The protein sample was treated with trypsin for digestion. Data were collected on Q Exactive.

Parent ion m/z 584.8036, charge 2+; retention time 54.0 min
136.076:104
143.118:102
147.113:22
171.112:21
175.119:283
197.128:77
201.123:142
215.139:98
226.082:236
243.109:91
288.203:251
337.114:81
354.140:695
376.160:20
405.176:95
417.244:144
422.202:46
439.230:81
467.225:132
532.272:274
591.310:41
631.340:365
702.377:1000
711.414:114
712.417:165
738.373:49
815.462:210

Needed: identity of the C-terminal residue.
It is arginine (R).

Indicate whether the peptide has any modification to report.
Yes, it carries cyclisation to pyroglutamate on the N-terminus.

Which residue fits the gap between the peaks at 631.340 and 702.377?
Here the gap is 71.037, a match for alanine (A) with its residue mass of 71.037.

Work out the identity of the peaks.
175.12  y1
288.20  y2
417.24  y3
532.27  y4
631.34  y5
702.38  y6
815.46  y7
226.08  b2
354.14  b3
467.23  b4
337.11  b3-NH3
439.23  a4
143.12  internal-AV-CO
171.11  internal-AV
243.11  internal-NQ

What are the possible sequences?
* [Gln->pyro-Glu]-QNQIAVDEIR (confidence 0.99)